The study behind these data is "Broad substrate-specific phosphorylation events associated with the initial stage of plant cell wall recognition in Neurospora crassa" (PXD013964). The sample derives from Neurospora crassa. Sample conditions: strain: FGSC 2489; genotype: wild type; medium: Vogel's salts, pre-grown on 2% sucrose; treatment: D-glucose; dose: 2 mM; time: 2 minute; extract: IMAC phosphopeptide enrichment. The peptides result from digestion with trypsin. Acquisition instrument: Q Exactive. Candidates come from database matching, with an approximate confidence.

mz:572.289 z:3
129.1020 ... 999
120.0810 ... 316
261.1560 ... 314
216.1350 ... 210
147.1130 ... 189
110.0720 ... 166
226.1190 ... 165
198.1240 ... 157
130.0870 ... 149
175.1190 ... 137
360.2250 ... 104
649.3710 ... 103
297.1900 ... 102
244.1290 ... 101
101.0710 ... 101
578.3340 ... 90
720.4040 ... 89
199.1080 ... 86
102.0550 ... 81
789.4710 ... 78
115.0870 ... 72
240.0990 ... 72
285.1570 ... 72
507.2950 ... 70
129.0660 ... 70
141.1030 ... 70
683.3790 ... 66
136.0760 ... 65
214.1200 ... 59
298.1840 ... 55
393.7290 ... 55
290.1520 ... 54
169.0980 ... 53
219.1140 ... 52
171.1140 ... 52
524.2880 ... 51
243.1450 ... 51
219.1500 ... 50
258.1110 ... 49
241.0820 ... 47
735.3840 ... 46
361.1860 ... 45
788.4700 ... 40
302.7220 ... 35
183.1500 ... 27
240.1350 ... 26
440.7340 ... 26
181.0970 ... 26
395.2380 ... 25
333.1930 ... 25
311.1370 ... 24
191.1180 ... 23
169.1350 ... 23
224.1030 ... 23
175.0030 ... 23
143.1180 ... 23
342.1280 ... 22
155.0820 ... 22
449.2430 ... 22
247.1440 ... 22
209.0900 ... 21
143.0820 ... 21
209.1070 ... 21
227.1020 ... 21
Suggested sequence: S(+79.97)KSKVQEQAAAFVNK
P(correct): 0.50
Other contenders: SKS(+79.97)KVQEQAAAFVNK (confidence 0.50)
From protein: DUF4045 domain-containing protein (NCU00219, Q7RXK8); Residues: 1028-1042; Precursor neutral mass: 1713.845 Da
Interpreted peaks under the best match:
129.1020 ... 999 "y1-H2O"
120.0810 ... 316 "Imm-F"
261.1560 ... 314 "y2"
216.1350 ... 210 "n/a"
147.1130 ... 189 "y1"
110.0720 ... 166 "n/a"
226.1190 ... 165 "n/a"
198.1240 ... 157 "b2-H3PO4"
130.0870 ... 149 "y1-NH3"
175.1190 ... 137 "n/a"
360.2250 ... 104 "y3"
649.3710 ... 103 "y6"
297.1900 ... 102 "n/a"
244.1290 ... 101 "y2-NH3"
101.0710 ... 101 "Imm-Q"
578.3340 ... 90 "y5"
720.4040 ... 89 "y7"
199.1080 ... 86 "n/a"
102.0550 ... 81 "Imm-E"
789.4710 ... 78 "n/a"
115.0870 ... 72 "n/a"
240.0990 ... 72 "n/a"
285.1570 ... 72 "b3-H3PO4"
507.2950 ... 70 "y4"
129.0660 ... 70 "n/a"
141.1030 ... 70 "n/a"
683.3790 ... 66 "n/a"
136.0760 ... 65 "n/a"
214.1200 ... 59 "int. AAA"
298.1840 ... 55 "n/a"
393.7290 ... 55 "n/a"
290.1520 ... 54 "int. AAF"
169.0980 ... 53 "n/a"
219.1140 ... 52 "n/a"
171.1140 ... 52 "n/a"
524.2880 ... 51 "n/a"
243.1450 ... 51 "y2-H2O"
219.1500 ... 50 "n/a"
258.1110 ... 49 "n/a"
241.0820 ... 47 "n/a"
735.3840 ... 46 "n/a"
361.1860 ... 45 "int. FVN"
788.4700 ... 40 "n/a"
302.7220 ... 35 "n/a"
183.1500 ... 27 "n/a"
240.1350 ... 26 "n/a"
440.7340 ... 26 "n/a"
181.0970 ... 26 "n/a"
395.2380 ... 25 "n/a"
333.1930 ... 25 "n/a"
311.1370 ... 24 "n/a"
191.1180 ... 23 "n/a"
169.1350 ... 23 "n/a"
224.1030 ... 23 "n/a"
175.0030 ... 23 "n/a"
143.1180 ... 23 "n/a"
342.1280 ... 22 "n/a"
155.0820 ... 22 "n/a"
449.2430 ... 22 "b8-H3PO4++"
247.1440 ... 22 "n/a"
209.0900 ... 21 "n/a"
143.0820 ... 21 "b3-H3PO4++"
209.1070 ... 21 "n/a"
227.1020 ... 21 "n/a"